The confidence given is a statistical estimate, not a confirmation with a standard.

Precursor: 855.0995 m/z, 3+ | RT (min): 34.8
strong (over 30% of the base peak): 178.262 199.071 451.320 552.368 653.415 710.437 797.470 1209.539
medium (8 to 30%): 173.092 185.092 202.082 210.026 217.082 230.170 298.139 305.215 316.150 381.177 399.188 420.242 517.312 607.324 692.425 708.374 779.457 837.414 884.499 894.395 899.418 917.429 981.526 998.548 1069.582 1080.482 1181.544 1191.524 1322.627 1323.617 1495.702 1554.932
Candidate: ESVTTDAGRYEITAANSSGTTK(tmtpro)
Certainty: near certain, 99%
Formula: C100[13C]7H176N28[15N]2O42; Precursor mass error: +1.3 ppm; Source protein: Titin (Ttn, A2ASS6); Position in protein: 28327-28348; Species: Mus musculus; Observed mass: 2562.277 Da
Assignments: 173.09 (internal TA); 199.07 (b2-H2O); 202.08 (internal NS); 217.08 (b2); 298.14 (b3-H2O); 305.22 (tag ion); 316.15 (b3); 399.19 (b4-H2O); 451.32 (y1); 552.37 (y2); 653.42 (y3); 692.43 (y4-H2O); 710.44 (y4); 779.46 (y5-H2O); 797.47 (y5); 884.50 (y6); 899.42 (b9-H2O); 917.43 (b9); 981.53 (y7-NH3); 998.55 (y7); 1069.58 (y8); 1181.54 (a11); 1191.52 (b11-H2O); 1209.54 (b11); 1322.63 (b12)

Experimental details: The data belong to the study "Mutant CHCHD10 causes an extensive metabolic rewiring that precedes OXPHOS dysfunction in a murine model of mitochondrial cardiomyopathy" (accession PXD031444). Source organism: Mus musculus. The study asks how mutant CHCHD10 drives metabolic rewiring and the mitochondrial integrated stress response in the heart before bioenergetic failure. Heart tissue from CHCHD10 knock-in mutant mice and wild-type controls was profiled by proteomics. Sample conditions: material: heart. The peptides result from digestion with trypsin. Note that the data were acquired on Orbitrap Fusion Lumos with HCD fragmentation.